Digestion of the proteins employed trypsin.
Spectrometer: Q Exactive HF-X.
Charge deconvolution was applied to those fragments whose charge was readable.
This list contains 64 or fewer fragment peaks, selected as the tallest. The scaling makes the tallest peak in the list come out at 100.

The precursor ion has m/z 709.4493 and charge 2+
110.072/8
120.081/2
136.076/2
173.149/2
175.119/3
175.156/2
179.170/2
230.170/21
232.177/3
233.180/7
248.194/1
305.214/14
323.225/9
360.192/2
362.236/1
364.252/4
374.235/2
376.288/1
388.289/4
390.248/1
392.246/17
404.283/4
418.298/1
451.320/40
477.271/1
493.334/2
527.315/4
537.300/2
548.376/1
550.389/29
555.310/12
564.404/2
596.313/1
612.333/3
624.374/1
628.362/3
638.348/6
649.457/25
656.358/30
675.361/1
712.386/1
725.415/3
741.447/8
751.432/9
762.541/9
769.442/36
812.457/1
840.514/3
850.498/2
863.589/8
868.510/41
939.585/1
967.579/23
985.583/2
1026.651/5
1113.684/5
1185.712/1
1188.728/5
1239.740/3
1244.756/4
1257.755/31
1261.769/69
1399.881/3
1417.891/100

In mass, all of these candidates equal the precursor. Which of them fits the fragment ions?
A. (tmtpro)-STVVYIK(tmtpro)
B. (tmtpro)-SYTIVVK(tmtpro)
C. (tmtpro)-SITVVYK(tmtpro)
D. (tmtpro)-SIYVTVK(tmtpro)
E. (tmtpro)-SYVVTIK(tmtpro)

B, (tmtpro)-SYTIVVK(tmtpro). Totals of matched b and y ions: 5 for A, 12 for B, 4 for C, 6 for D and 7 for E.

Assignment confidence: 0.99
What each peak is: 136.076 -> Imm-Y, 305.214 -> cleaved tag, 364.252 -> a1, 392.246 -> b1, 451.320 -> y1, 477.271 -> int. YTIV, 527.315 -> a2, 537.300 -> b2-H2O, 550.389 -> y2, 555.310 -> b2, 628.362 -> a3, 638.348 -> b3-H2O, 649.457 -> y3, 656.358 -> b3, 741.447 -> a4, 751.432 -> b4-H2O, 762.541 -> y4, 769.442 -> b4, 840.514 -> a5, 850.498 -> b5-H2O, 863.589 -> y5, 868.510 -> b5, 939.585 -> a6, 967.579 -> b6, 1026.651 -> y6, 1417.891 -> parent